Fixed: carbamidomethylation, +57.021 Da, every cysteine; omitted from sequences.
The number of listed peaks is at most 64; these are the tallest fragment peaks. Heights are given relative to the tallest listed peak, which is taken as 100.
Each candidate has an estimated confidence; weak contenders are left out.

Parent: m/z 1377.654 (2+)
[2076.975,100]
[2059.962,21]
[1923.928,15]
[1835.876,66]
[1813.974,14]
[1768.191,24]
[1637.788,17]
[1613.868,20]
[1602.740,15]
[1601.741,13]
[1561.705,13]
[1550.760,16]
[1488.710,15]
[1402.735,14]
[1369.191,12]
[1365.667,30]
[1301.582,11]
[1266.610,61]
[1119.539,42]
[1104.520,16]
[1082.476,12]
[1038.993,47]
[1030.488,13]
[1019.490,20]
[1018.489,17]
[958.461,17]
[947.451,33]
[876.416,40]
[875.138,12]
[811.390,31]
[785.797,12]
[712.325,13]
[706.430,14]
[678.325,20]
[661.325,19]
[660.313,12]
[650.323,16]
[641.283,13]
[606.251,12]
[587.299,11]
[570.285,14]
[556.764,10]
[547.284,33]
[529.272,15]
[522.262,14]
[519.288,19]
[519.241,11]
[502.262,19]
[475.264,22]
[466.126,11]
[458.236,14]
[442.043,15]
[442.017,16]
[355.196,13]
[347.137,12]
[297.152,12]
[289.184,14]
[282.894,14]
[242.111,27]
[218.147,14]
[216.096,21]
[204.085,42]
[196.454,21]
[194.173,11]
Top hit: FLASGAMPGSPTSNAVFTAASQADWAAK - fairly high, 90%
Mods: none
Calculated monoisotopic mass: 2753.3119 Da
Intensity explained: 62%
Backbone bonds with an ion: 15 of 27
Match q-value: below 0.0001
Protein match: Myosin-10-like (myh14, A0A671X9Y8)
Location: 15-42
Species: Sparus aurata
Neutral mass: 2753.293 Da
Labelled peaks:
[2076.975,100] (y21)
[2059.962,21] (y21-NH3)
[1923.928,15] (?)
[1835.876,66] (y18)
[1813.974,14] (?)
[1768.191,24] (?)
[1637.788,17] (y16)
[1613.868,20] (?)
[1602.740,15] (?)
[1601.741,13] (?)
[1561.705,13] (?)
[1550.760,16] (y15)
[1488.710,15] (b16)
[1402.735,14] (?)
[1369.191,12] (?)
[1365.667,30] (y13)
[1301.582,11] (b14-NH3)
[1266.610,61] (y12)
[1119.539,42] (y11)
[1104.520,16] (y22(2+))
[1082.476,12] (?)
[1038.993,47] (y21(2+))
[1030.488,13] (y21-NH3(2+))
[1019.490,20] (y10 13C)
[1018.489,17] (y10)
[958.461,17] (?)
[947.451,33] (y9)
[876.416,40] (y8)
[875.138,12] (?)
[811.390,31] (?)
[785.797,12] (?)
[712.325,13] (?)
[706.430,14] (?)
[678.325,20] (b7)
[661.325,19] (y6)
[660.313,12] (b7-H2O)
[650.323,16] (?)
[641.283,13] (?)
[606.251,12] (?)
[587.299,11] (?)
[570.285,14] (int PTSNAV)
[556.764,10] (?)
[547.284,33] (b6)
[529.272,15] (b6-H2O)
[522.262,14] (?)
[519.288,19] (a6)
[519.241,11] (?)
[502.262,19] (?)
[475.264,22] (y4)
[466.126,11] (?)
[458.236,14] (b5-H2O)
[442.043,15] (?)
[442.017,16] (?)
[355.196,13] (?)
[347.137,12] (int SGAM)
[297.152,12] (?)
[289.184,14] (y3)
[282.894,14] (?)
[242.111,27] (int PGS)
[218.147,14] (y2)
[216.096,21] (int SQ)
[204.085,42] (?)
[196.454,21] (?)
[194.173,11] (?)

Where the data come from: organism=Sparus aurata. Sample conditions: material: skin mucus; treatment: hypoxia. enzyme=trypsin. Instrument used: Q Exactive.